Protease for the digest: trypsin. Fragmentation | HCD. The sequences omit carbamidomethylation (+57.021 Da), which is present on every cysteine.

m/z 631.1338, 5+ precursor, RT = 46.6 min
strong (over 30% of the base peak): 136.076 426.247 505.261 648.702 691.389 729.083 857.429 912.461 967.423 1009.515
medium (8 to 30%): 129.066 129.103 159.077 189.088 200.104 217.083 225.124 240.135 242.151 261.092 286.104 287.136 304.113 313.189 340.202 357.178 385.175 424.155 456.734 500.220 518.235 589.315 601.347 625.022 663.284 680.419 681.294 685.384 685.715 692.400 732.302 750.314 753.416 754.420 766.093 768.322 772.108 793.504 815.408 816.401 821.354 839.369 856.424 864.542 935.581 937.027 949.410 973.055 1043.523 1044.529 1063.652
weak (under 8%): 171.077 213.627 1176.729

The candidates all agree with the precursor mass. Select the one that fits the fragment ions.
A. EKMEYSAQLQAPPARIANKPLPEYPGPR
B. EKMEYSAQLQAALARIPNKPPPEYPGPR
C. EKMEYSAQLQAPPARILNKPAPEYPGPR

EKMEYSAQLQAALARIPNKPPPEYPGPR, labeled B.

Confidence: near certain, 99%
Peak identities:
y9^2	505.261
y9	1009.515
y18^3	648.702
imm. Y	136.076
y4	426.247
y8	912.461
y19^3	691.389
b8	967.423
y20^3	729.083
int(QL)	242.151
y17^3	625.022
b8-H2O	949.410
y7	815.408
y5	589.315
b5-H2O	663.284
int(AQ)	200.104
b2-H2O	240.135
b7-H2O	821.354
y8^2	456.734
b4-H2O	500.220
b6-H2O	750.314
int(ME)	261.092
b4	518.235
b7	839.369
int(PNK)	340.202
int(SA)	159.077
y16^3	601.347
b5	681.294
int(AQL)	313.189
b6	768.322
int(MEY)	424.155
int(SAQ)	287.136
y17^2	937.027
y4^2	213.627